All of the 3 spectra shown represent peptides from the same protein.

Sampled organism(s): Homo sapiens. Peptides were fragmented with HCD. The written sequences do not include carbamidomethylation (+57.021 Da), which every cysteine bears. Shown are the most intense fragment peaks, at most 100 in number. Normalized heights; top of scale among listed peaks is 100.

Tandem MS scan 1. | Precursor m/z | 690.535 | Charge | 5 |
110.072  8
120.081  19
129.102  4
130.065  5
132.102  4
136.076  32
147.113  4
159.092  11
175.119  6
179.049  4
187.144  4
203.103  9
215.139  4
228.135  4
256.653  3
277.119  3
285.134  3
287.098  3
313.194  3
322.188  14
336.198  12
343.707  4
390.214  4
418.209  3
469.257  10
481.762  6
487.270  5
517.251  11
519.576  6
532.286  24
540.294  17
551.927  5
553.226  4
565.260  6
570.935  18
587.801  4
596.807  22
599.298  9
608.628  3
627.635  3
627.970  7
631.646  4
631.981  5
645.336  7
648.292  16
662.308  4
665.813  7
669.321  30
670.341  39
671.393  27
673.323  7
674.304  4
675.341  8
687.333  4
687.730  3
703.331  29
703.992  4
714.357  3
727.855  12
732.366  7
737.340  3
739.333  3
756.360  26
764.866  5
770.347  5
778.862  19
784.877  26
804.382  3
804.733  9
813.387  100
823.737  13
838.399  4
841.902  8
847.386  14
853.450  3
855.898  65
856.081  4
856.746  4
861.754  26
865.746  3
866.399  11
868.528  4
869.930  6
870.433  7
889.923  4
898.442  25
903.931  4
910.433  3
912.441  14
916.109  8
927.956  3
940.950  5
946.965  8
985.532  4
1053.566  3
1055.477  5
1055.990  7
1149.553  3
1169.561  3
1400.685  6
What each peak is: 813.387 is y14++, 855.898 is b14++, 670.341 is y10++, 136.076 is imm(Y), 703.331 is b5+, 784.877 is y13++, 861.754 is y23+++, 756.360 is y12++, 898.442 is y16++, 532.286 is y8++, 596.807 is y9++, 778.862 is b12++, 120.081 is imm(F), 570.935 is b14+++, 912.441 is b15++, 847.386 is b14-NH3++, 823.737 is y22+++, 727.855 is y11++, 517.251 is b4+, 159.092 is imm(W), 866.399 is b6+, 599.298 is y16+++, 804.733 is y21+++, 916.109 is y24+++, 110.072 is imm(H), 675.341 is a5+, 946.965 is y17++, 870.433 is y15++ iso1, 665.813 is b10++, 627.970 is b16+++ iso1, 175.119 is y1+, 519.576 is b12+++, 869.930 is y15++, 481.762 is y7++, 631.981 is y17+++ iso1, 770.347 is b12-NH3++, 940.950 is b16++, 1055.477 is b19++, 551.927 is b13+++, 703.992 is b19+++, 889.923 is y16-NH3++, 228.135 is internal NL, 838.399 is a6+, 631.646 is y17+++, 903.931 is b15-NH3++, 343.707 is y5++, 587.801 is y9-H2O++, 277.119 is internal FE, 287.098 is internal GGGD, 627.635 is b16+++, 804.382 is y14-H2O++, 608.628 is b15+++
Candidate peptides:
1. RWSSWYNGHRPEPGLGGGDFETFENLRQR | 99%

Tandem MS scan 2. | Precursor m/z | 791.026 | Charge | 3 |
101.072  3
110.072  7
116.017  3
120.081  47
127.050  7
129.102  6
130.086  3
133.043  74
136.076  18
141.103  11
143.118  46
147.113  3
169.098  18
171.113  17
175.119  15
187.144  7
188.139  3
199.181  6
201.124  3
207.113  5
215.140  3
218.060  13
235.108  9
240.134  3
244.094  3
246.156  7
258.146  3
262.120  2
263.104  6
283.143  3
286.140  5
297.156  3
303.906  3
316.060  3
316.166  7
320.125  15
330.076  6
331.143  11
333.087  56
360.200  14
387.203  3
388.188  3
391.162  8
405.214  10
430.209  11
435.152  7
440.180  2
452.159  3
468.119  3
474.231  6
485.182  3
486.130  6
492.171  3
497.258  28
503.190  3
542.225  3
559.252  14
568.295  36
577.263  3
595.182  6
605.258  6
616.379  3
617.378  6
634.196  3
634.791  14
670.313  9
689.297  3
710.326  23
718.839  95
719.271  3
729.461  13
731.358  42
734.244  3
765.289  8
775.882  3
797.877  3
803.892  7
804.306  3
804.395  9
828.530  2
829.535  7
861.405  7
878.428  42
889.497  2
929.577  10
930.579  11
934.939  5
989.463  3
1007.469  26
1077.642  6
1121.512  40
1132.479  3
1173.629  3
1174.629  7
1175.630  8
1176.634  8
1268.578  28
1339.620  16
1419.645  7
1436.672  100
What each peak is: 1436.672 is y12+, 718.839 is y12++, 133.043 is imm(C(cam)), 333.087 is internal CGD, 120.081 is imm(F), 143.118 is a2+, 731.358 is y6+, 878.428 is y7+, 1121.512 is y9+, 568.295 is y5+, 1268.578 is y10+, 497.258 is y4+, 1007.469 is y8+, 710.326 is y12-NH3++, 136.076 is imm(Y), 169.098 is internal PA, 171.113 is b2+, 1339.620 is y11+, 320.125 is internal GDF, 175.119 is y1+, 559.252 is internal PAFNE, 360.200 is y3+, 634.791 is y10++, 218.060 is internal CG, 331.143 is b3+, 141.103 is internal PA-CO, 430.209 is internal PAFN, 235.108 is internal YA, 670.313 is y11++, 804.395 is y14++ iso1, 391.162 is internal FNE, 765.289 is b7+, 1419.645 is y12-NH3+, 316.166 is internal PAF, 435.152 is internal GDFN[Deamidated], 861.405 is y15++, 803.892 is y14++, 110.072 is imm(H), 246.156 is y2+, 263.104 is internal DF, 207.113 is internal YA-CO, 934.939 is y16++, 286.140 is internal N[Deamidated]GL, 485.182 is b5-H2O+, 989.463 is y8-H2O+, 244.094 is internal NE, 503.190 is b5+, 804.306 is b8-H2O+, 262.120 is internal FN, 440.180 is internal EFY
Candidate peptides:
1. GLCGDFN[Deamidated]GLPAFNEFYAHNAR | 99%

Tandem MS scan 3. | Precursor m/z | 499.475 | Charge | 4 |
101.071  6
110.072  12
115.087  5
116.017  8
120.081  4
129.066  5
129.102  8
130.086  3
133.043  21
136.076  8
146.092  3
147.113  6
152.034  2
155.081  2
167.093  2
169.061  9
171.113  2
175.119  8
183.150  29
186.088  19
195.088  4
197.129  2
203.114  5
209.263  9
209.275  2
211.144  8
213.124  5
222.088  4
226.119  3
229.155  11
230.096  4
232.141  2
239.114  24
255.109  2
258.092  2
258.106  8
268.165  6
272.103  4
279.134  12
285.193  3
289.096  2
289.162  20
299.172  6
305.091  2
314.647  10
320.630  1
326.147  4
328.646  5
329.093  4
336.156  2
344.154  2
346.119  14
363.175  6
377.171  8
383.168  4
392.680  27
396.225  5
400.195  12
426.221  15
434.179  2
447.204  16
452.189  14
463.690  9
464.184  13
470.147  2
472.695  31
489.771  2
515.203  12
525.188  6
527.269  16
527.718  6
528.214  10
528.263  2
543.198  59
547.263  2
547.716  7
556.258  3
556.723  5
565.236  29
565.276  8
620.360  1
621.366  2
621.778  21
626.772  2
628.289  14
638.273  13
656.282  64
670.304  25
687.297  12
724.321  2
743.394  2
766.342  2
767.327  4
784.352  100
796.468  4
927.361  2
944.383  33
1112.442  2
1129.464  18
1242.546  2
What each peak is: 784.352 is y7+, 656.282 is b6+, 543.198 is b5+, 944.383 is y8+, 472.695 is y8++, 183.150 is internal LP-CO, 565.236 is y10++, 392.680 is y7++, 670.304 is y12++, 239.114 is b2+, 621.778 is y11++, 133.043 is imm(C(cam)), 289.162 is y3+, 186.088 is internal GQ, 1129.464 is y10+, 527.269 is y5+, 447.204 is y12+++, 426.221 is y4+, 628.289 is a6+, 346.119 is internal GQC, 638.273 is b6-H2O+, 464.184 is y8-NH3++, 110.072 is imm(H), 515.203 is a5+, 687.297 is y6+, 528.214 is y9-NH3++, 463.690 is y8-H2O++, 211.144 is internal LP, 377.171 is b7++, 175.119 is y1+, 527.718 is y9-H2O++, 268.165 is internal PLG, 299.172 is internal LGQ, 525.188 is b5-H2O+, 101.071 is imm(Q), 556.723 is y10-NH3++, 328.646 is b6++, 396.225 is internal PLGQ, 195.088 is internal HG, 272.103 is b5++, 326.147 is b3+, 230.096 is internal CP-CO, 767.327 is y7-NH3+, 383.168 is b4+, 556.258 is internal PLGQC, 258.092 is internal CP, 167.093 is internal HG-CO, 232.141 is y2+, 1112.442 is y10-NH3+, 927.361 is y8-NH3+, 305.091 is internal SGC, 1242.546 is y11+, 344.154 is y6++, 766.342 is y7-H2O+, 171.113 is internal LG, 289.096 is internal QC
Candidate peptides:
1. THSGCLPLGQCPCTHGGR | 99%

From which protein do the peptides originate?
Mucin-5B (MUC5B, Q9HC84).